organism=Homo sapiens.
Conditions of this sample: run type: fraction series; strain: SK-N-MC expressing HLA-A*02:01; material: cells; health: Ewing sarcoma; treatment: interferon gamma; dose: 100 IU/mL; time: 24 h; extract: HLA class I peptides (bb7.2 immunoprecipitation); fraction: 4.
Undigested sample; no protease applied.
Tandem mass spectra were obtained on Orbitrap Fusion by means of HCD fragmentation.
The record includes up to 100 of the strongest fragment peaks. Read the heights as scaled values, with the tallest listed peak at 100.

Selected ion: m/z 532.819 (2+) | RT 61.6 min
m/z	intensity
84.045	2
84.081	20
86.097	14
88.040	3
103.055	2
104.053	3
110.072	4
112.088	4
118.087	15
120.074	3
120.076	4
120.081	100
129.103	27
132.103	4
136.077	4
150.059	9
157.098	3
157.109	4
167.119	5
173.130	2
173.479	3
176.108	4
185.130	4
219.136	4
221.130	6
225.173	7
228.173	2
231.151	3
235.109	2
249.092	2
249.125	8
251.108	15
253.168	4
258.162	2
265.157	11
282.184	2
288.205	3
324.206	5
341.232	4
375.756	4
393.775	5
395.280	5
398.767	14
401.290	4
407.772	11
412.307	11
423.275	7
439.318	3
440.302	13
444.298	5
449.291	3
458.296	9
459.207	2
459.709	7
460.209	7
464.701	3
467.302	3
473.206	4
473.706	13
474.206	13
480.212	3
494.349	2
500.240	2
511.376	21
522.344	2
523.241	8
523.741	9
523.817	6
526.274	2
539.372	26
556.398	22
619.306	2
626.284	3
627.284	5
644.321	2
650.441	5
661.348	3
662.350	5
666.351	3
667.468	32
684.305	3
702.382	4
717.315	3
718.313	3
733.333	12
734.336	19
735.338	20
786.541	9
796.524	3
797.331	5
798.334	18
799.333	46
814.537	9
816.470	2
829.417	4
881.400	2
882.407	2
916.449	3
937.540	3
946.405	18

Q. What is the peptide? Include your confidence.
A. RLAVVKFTM (almost certain, 99%)

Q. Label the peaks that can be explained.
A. 84.081 (imm. K-NH3) | 86.097 (imm. L/I) | 104.053 (imm. M) | 112.088 (imm. R-NH3) | 120.081 (imm. F) | 150.059 (y(1)) | 251.108 (y(2)) | 253.168 (b(2)-NH3) | 324.206 (b(3)-NH3) | 341.232 (b(3)) | 398.767 (b(7)-H2O++) | 407.772 (b(7)++) | 412.307 (a(4)) | 423.275 (b(4)-NH3) | 440.302 (b(4)) | 449.291 (b(8)-H2O++) | 458.296 (b(8)++) | 511.376 (a(5)) | 522.344 (b(5)-NH3) | 523.817 (precursor-H2O++) | 526.274 (y(4)) | 539.372 (b(5)) | 650.441 (b(6)-NH3) | 667.468 (b(6)) | 786.541 (a(7)) | 796.524 (b(7)-H2O) | 814.537 (b(7))

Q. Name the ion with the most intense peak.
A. m/z 120.081 corresponds to imm. F, i.e. the immonium ion of phenylalanine.